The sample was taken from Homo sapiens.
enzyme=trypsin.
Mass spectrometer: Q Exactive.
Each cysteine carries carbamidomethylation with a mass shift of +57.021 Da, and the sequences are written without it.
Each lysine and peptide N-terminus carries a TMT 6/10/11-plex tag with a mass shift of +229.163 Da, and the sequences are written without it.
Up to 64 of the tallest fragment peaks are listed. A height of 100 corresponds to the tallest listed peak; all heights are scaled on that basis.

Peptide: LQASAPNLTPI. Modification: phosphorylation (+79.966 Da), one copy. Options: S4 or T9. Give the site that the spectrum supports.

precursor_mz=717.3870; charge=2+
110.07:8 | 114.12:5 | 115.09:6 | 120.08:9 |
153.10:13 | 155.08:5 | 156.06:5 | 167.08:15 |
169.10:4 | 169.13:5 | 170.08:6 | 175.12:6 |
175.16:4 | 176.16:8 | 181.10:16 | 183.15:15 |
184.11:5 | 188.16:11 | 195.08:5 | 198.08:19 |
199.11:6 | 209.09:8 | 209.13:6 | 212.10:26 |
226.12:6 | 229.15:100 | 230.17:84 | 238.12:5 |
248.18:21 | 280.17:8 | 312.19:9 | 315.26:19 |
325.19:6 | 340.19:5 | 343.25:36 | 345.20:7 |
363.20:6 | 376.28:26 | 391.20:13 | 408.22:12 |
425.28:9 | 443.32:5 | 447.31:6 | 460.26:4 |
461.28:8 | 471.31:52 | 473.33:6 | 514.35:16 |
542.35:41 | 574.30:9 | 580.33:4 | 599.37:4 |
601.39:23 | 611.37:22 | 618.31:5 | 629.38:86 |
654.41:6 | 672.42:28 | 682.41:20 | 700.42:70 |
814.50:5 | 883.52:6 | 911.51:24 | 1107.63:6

The assignment to T9 agrees with b4 at 629.38, b5 at 700.42 and b7 at 911.51, while the assignment to S4 does not. The modified residue is T9: LQASAPNLT[Phospho]PI.

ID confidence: 99%
Interpreted peaks:
| m/z | ion |
|---|---|
| 229.15 | y2 |
| 343.25 | b1 |
| 471.31 | b2 |
| 542.35 | b3 |
| 629.38 | b4 |
| 700.42 | b5 |
| 911.51 | b7 |
| 312.19 | y3-98 |
| 425.28 | y4-98 |
| 611.37 | b4-18 |
| 682.41 | b5-18 |
| 1107.63 | b9-98 |
| 315.26 | a1 |
| 443.32 | a2 |
| 514.35 | a3 |
| 601.39 | a4 |
| 672.42 | a5 |
| 883.52 | a7 |
| 169.10 | int. AP |
| 184.11 | int. PN-28 |
| 212.10 | int. PN |
| 325.19 | int. PNL |
| 230.17 | tag ion |